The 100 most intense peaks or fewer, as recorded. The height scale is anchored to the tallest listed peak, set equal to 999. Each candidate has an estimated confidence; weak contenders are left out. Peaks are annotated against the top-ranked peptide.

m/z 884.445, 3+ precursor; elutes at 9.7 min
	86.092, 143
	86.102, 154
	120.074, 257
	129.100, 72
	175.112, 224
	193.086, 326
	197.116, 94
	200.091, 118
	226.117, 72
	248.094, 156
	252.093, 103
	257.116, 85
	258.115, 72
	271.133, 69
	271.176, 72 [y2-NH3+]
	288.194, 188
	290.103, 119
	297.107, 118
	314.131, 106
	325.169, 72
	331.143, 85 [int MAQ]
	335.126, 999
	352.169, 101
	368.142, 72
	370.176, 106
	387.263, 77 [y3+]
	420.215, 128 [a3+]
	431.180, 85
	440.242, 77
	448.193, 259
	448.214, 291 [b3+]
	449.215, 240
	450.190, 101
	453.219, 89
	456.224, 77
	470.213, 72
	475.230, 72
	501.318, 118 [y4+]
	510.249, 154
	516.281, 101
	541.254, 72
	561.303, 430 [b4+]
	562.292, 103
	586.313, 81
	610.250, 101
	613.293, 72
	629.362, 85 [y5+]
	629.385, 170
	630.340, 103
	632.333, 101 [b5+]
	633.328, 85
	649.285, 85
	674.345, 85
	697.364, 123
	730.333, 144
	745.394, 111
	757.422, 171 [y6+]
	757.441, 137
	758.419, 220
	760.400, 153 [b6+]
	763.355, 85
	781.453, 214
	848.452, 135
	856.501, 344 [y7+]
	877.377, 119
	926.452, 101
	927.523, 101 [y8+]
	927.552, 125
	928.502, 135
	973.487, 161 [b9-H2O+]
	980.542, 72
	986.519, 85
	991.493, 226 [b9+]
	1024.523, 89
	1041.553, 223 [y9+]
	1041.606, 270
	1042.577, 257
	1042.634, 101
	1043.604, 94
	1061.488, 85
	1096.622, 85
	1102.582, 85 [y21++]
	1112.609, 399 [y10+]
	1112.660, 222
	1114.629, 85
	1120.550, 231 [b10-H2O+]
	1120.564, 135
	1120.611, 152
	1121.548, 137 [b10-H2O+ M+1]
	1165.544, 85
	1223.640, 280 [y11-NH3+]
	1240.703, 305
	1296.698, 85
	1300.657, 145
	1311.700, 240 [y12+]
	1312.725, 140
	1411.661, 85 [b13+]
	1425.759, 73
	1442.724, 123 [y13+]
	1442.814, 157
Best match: [Carbamidomethyl]-YNILAQSGSFAMAQANAVQQNVLR (moderate, 75%)
Neutral mass: 2650.313 Da

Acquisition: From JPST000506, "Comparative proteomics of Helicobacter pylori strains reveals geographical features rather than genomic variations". The sample: organism: Helicobacter pylori. Proteins were subjected to digestion with trypsin.